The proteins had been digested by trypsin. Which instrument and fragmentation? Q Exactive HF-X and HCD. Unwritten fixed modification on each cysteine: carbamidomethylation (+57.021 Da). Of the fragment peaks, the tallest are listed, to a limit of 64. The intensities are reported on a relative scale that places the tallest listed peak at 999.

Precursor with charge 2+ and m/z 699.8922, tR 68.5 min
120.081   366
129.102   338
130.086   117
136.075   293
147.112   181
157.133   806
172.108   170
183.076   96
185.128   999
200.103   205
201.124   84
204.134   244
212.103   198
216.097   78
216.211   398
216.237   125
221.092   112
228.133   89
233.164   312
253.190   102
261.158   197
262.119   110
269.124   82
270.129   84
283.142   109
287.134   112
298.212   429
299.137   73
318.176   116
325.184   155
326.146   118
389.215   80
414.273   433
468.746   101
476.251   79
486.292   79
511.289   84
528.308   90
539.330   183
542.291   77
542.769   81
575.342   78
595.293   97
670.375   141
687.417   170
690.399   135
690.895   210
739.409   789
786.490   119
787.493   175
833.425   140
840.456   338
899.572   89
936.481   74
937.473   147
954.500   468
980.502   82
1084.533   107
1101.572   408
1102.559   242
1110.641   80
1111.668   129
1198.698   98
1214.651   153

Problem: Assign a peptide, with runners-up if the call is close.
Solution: AIIFNTPNNPLGK
Assignment confidence: 0.99

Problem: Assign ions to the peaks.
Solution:
- 120.081: immonium F
- 129.102: y1-H2O
- 130.086: y1-NH3
- 147.112: y1
- 157.133: a2
- 185.128: b2
- 204.134: y2
- 212.103: int PN
- 216.097: int NT
- 233.164: int IF-CO
- 261.158: int IF
- 262.119: int FN
- 298.212: b3
- 325.184: int NPL
- 326.146: int PNN
- 414.273: y4
- 468.746: y9-H2O++
- 476.251: int IFNT
- 511.289: y5-NH3
- 528.308: y5
- 542.291: b5-NH3
- 542.769: y10-NH3++
- 739.409: y7
- 840.456: y8
- 936.481: y9-H2O
- 937.473: y9-NH3
- 954.500: y9
- 1084.533: y10-NH3
- 1101.572: y10
- 1214.651: y11

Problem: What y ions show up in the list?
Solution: y1, y2, y4, y5, y7, y8, y9, y10 and y11.

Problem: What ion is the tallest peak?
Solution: Peak m/z 185.128 -> b2: the first 2 residues (AI), charge 1+.

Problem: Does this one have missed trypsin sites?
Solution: The peptide contains none.

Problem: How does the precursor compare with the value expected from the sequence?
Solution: The expected m/z is 699.8906, making the error +2.2 ppm.